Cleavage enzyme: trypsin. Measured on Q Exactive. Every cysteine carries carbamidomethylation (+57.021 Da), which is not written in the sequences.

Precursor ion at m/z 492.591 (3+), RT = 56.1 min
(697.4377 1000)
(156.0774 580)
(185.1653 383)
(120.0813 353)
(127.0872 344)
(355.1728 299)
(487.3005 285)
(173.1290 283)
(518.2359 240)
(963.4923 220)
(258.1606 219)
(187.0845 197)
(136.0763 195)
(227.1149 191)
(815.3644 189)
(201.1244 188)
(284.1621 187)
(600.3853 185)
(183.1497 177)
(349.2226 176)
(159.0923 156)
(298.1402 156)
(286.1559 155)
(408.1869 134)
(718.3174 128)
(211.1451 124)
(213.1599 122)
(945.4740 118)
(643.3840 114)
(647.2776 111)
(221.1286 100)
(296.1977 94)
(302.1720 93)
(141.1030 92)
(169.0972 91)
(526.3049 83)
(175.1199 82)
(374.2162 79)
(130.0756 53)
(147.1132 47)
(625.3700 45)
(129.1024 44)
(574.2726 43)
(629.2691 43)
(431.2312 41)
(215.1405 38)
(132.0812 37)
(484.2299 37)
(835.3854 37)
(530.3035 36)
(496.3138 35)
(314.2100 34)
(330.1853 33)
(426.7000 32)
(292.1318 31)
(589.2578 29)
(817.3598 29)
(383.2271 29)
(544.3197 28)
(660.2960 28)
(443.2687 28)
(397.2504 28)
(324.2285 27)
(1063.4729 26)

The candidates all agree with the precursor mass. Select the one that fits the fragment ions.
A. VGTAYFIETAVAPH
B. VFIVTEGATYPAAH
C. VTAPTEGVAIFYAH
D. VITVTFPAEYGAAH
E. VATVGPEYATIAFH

The answer is D.

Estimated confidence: 99%
What each peak is: 156.0774 (y1) | 227.1149 (y2) | 355.1728 (y4) | 518.2359 (y5) | 647.2776 (y6) | 718.3174 (y7) | 815.3644 (y8) | 408.1869 (y8++) | 1063.4729 (y10) | 213.1599 (b2) | 314.2100 (b3) | 629.2691 (y6-H2O) | 296.1977 (b3-H2O) | 496.3138 (b5-H2O) | 643.3840 (b6-H2O) | 185.1653 (a2) | 284.1621 (int TVT-H2O) | 292.1318 (int YGA) | 298.1402 (int PAE) | 302.1720 (int TVT) | 589.2578 (int PAEYGA) | 120.0813 (Imm-F) | 136.0763 (Imm-Y)